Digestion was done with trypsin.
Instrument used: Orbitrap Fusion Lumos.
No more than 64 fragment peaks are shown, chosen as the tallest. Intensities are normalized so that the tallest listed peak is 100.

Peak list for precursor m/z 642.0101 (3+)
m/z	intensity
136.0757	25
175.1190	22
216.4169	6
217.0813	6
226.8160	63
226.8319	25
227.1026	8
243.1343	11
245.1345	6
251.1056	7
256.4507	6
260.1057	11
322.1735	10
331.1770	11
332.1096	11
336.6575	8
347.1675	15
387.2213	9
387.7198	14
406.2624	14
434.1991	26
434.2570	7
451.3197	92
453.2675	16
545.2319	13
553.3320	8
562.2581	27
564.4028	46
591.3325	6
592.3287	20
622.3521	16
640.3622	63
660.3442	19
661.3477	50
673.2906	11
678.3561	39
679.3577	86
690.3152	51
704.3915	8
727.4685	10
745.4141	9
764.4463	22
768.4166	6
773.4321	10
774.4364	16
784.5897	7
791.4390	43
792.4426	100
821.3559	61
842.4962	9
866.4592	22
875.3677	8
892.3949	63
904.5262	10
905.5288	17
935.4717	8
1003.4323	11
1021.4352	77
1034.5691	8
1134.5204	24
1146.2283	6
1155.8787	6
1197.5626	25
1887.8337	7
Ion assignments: 451.3197 y1 +K[TMTpro] | 564.4028 y2 +L | 727.4685 y3 +Y | 842.4962 y4 +D | 406.2624 b1 +[TMTpro]-T | 553.3320 b2 +F | 640.3622 b3 +S | 866.4592 b5 +PE | 1197.5626 b8 +SED | 622.3521 b3-H2O | 332.1096 int(SED) | 136.0757 imm(Y)
Rank 1: [TMTpro]-TFSPESEDYLK[TMTpro]
Confidence: 0.99
Molecular formula: C75[13C]14H136N14[15N]4O28; Monoisotopic mass: 1923.0123 Da; Error: -2.0 ppm; Intensity explained: 23%; Bond coverage: 8 of 10; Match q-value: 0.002; Order not shown by the fragments: P4-E5, S6-E7
Likely co-fragmented peptide: [TMTpro]-EGTSIIEAMQQSGDR (3+, m/z 642.66): 175.1190 y1 | 347.1675 y3 | 434.1991 y4 | 562.2581 y5 | 592.3287 b3 | 679.3577 b4 | 690.3152 y6 | 792.4426 b5 | 821.3559 y7 | 892.3949 y8 | 905.5288 b6 | 1021.4352 y9 | 1034.5691 b7 | 1134.5204 y10